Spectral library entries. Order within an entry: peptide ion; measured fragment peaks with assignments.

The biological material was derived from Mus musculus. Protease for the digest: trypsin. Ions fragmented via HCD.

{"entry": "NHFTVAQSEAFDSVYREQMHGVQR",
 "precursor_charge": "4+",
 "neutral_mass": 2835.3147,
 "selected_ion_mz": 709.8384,
 "mz": [201.123, 223.155, 235.081, 251.149, 252.108, 304.176, 322.186, 399.178, 421.255, 459.267, 500.223, 550.299, 581.281, 599.292, 627.358, 652.317, 670.329, 677.856, 684.376, 700.356, 700.855, 701.370, 701.854, 736.375, 745.368, 798.387, 802.882, 867.412, 868.405, 870.457, 876.415, 911.934, 976.458, 999.498, 1019.971, 1085.511, 1098.566, 1119.520, 1169.603, 1282.691],
 "rel_int": [8, 32, 9, 56, 20, 11, 14, 10, 12, 9, 8, 12, 13, 15, 9, 13, 22, 21, 23, 7, 10, 19, 20, 7, 36, 11, 37, 8, 8, 30, 50, 45, 19, 31, 39, 8, 27, 10, 100, 20],
 "annotation": ["TV internal", "", "b2-NH3", "", "b2", "", "", "b3", "", "y4", "b4", "", "b5-H2O", "b5", "", "y10++", "b6", "", "", "", "", "", "y11++", "", "y12++", "b7", "y13++", "b8-H2O", "", "", "y14++", "y15++", "y16++", "", "y17++", "", "", "y19++", "", ""]}
Match confidence: 99%

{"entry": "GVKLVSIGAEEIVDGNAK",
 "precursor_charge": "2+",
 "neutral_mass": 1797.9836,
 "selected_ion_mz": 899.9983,
 "mz": [127.087, 129.102, 136.076, 147.113, 166.061, 175.119, 216.314, 235.120, 251.150, 285.192, 341.255, 369.250, 380.265, 384.260, 389.214, 398.276, 450.271, 469.351, 497.344, 504.241, 541.373, 563.358, 584.377, 603.309, 693.315, 697.461, 716.401, 730.897, 806.404, 821.953, 845.437, 847.465, 891.447, 974.479, 1045.516, 1102.537, 1215.618, 1302.654, 1401.722, 1514.806],
 "rel_int": [11, 100, 9, 11, 7, 13, 6, 8, 15, 18, 14, 8, 36, 9, 40, 73, 12, 10, 46, 26, 9, 8, 16, 20, 7, 13, 11, 7, 7, 17, 9, 13, 9, 13, 18, 82, 24, 80, 44, 21],
 "annotation": ["", "a2", "", "y1", "", "", "", "", "", "b3", "VKL internal", "", "b4-H2O", "", "y4", "b4", "", "a5", "b5", "y5", "", "", "b6", "y6", "", "b7", "", "", "", "y16++", "y8", "", "", "y9", "y10", "y11", "y12", "y13", "y14", "y15"]}
Match confidence: 99%

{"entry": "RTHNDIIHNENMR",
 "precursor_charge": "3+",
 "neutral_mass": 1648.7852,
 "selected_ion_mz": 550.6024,
 "mz": [120.081, 129.102, 130.086, 147.113, 175.119, 217.028, 239.094, 272.171, 287.135, 304.133, 312.646, 355.191, 369.187, 400.677, 420.205, 427.235, 427.719, 442.243, 457.217, 486.248, 494.256, 509.259, 514.259, 519.254, 532.285, 533.271, 541.285, 542.277, 544.929, 624.285, 663.287, 737.369, 783.320, 800.347, 822.461, 826.447, 839.418, 850.456, 860.423, 913.431],
 "rel_int": [7, 35, 8, 16, 50, 15, 14, 10, 10, 6, 100, 22, 15, 56, 14, 6, 8, 9, 12, 18, 11, 6, 6, 7, 13, 18, 11, 17, 13, 67, 64, 39, 6, 72, 16, 6, 6, 35, 9, 16],
 "annotation": ["", "", "", "", "y1", "", "", "", "", "b5-NH3++", "b5++", "", "b6++", "y6++", "y3", "", "", "", "y7++", "", "b8++", "b4", "", "", "", "", "", "b9-H2O++", "precursor-NH3+++", "b5", "y5", "b6", "y6-NH3", "y6", "a7", "", "", "b7", "", "y7"]}
Match confidence: 99%